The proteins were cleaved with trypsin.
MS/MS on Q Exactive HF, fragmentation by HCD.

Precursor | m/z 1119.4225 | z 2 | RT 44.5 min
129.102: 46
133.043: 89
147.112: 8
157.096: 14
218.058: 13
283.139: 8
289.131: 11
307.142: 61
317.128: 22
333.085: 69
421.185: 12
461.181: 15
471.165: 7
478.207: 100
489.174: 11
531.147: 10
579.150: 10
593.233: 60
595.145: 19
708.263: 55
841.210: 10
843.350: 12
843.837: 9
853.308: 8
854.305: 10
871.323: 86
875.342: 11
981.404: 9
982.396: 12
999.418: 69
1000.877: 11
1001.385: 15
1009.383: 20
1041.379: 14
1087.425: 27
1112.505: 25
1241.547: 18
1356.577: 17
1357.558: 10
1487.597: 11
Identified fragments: y(1) 147.112; y(2) 307.142; y(3) 421.185; y(4) 478.207; y(5) 593.233; y(6) 708.263; y(7) 871.323; y(8) 999.418; y(9) 1112.505; y(10) 1241.547; y(11) 1356.577; y(12) 1487.597; y(14)++ 875.342; y(17)++ 1041.379; b(2) 157.096; b(3) 317.128; b(5) 489.174; y(4)-NH3 461.181; y(7)-H2O 853.308; y(7)-NH3 854.305; y(8)-H2O 981.404; y(8)-NH3 982.396; y(17)-CH4SO++ 1009.383; b(5)-H2O 471.165; a(2) 129.102; a(3) 289.131; parent-CH4SO++ 1087.425; internal C[+57.0215]G 218.058; internal C[+57.0215]GD 333.085; immonium C(cam) 133.043
Best candidate: GVC[+57.0215]GDM[+15.9949]DMDEIKYDDGNC[+57.0215]K (fair, 80%); alternatively GVC[+57.0215]GDMDM[+15.9949]DEIKYDDGNC[+57.0215]K (speculative, 15%)
Observed mass: 2236.830 Da